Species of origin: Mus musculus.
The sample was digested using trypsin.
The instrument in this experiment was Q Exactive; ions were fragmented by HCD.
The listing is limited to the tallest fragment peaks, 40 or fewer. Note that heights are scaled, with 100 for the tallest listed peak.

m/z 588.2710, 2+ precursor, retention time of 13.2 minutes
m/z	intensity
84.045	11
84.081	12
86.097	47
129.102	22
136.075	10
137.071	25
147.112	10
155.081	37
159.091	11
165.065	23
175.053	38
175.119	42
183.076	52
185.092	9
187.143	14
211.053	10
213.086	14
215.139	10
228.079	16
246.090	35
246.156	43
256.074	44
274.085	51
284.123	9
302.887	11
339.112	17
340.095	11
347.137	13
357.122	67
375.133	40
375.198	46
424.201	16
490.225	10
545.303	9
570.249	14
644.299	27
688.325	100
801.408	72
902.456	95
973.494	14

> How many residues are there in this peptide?
It has 10 residues.

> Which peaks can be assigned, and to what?
* 84.045 = imm E-H2O
* 86.097 = imm L/I
* 175.053 = a1
* 175.119 = y1
* 185.092 = PD-CO internal
* 187.143 = TI-CO internal
* 213.086 = PD internal
* 215.139 = TI internal
* 246.090 = a2
* 246.156 = y2
* 256.074 = b2-H2O
* 274.085 = b2
* 347.137 = a3
* 357.122 = b3-H2O
* 375.133 = b3
* 375.198 = y3
* 490.225 = y4
* 570.249 = y5-NH3
* 688.325 = y6
* 801.408 = y7
* 902.456 = y8
* 973.494 = y9

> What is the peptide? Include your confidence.
(+42.01)-C(+57.02)ATITPDEAR (probable)

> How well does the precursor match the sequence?
Theoretical m/z 588.2717; mass error -1.2 ppm.

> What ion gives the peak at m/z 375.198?
That's y3 at m/z 375.198, in other words the last 3 residues (EAR), charge 1+.

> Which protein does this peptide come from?
Isocitrate dehydrogenase [NADP], mitochondrial (Idh2, P54071), residues 113 to 122.